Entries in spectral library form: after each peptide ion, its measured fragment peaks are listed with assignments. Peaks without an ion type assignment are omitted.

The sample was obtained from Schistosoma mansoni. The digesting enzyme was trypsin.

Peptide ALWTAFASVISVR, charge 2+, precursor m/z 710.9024
120.081	100	F immonium
157.134	18	a2
159.091	68	W immonium
175.119	45	y1
185.128	17	b2
258.145	6	ASV internal
474.305	6	y4
660.407	15	y6
731.439	20	y7
878.509	41	y8
949.541	33	y9
1050.595	34	y10
1236.664	4	y11
Estimated probability: 99%

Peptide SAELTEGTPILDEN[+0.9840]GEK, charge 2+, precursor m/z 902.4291
129.102	24	y1-H2O
147.113	18	y1
159.076	52	b2
270.108	10	b3-H2O
288.119	77	b3
333.177	33	y3
401.204	11	b4
448.203	48	y4
559.232	16	y5-H2O
577.246	41	y5
683.326	22	PILDEN[+0.9840] internal
692.270	39	y6
805.353	40	y7
997.480	14	y9-H2O
1015.493	100	y9
1155.553	14	y11-H2O
1173.559	40	y11
1302.597	10	y12
1403.653	15	y13
Estimated probability: 99%